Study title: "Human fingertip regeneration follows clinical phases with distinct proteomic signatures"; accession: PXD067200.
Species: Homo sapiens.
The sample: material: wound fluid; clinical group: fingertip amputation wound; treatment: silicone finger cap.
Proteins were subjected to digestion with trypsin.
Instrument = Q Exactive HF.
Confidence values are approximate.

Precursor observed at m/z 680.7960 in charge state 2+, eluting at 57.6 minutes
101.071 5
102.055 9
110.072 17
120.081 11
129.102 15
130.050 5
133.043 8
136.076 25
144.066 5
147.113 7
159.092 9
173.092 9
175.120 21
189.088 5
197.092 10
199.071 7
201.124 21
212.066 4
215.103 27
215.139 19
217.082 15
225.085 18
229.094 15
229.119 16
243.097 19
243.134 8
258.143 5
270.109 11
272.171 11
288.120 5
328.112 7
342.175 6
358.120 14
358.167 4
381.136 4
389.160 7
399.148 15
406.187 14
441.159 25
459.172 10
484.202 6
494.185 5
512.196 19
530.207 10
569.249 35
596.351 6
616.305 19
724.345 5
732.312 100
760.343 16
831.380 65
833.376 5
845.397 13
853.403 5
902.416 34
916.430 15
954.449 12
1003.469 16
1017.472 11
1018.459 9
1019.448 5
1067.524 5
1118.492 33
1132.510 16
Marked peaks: y1 = 175.120, y3 = 406.187, y4 = 569.249, y5 = 732.312, y6 = 831.380, y7 = 902.416, y8 = 1003.469, y9 = 1118.492, b2 = 243.097, b3 = 358.120, b4 = 459.172, b5 = 530.207, y3-NH3 = 389.160, b2-H2O = 225.085, b4-H2O = 441.159, b5-H2O = 512.196, a2 = 215.103, TA internal = 173.092, DT-CO internal = 189.088, DT-H2O internal = 199.071, DT internal = 217.082, DTA-H2O internal = 270.109, DTA internal = 288.120, imm. E = 102.055, imm. C(cam) = 133.043, imm. Y = 136.076
Proposed peptide: (ac)-AEDTAVYYC(cam)AR (confidence 90%)
Molecular formula: C58H85N15O21S
Calculated monoisotopic mass: 1359.5765 Da
Share of listed intensity explained: 60%
Cleavages seen: 8 of 10
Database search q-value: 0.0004
Order not fixed by the main ion series: A1-E2, C9-A10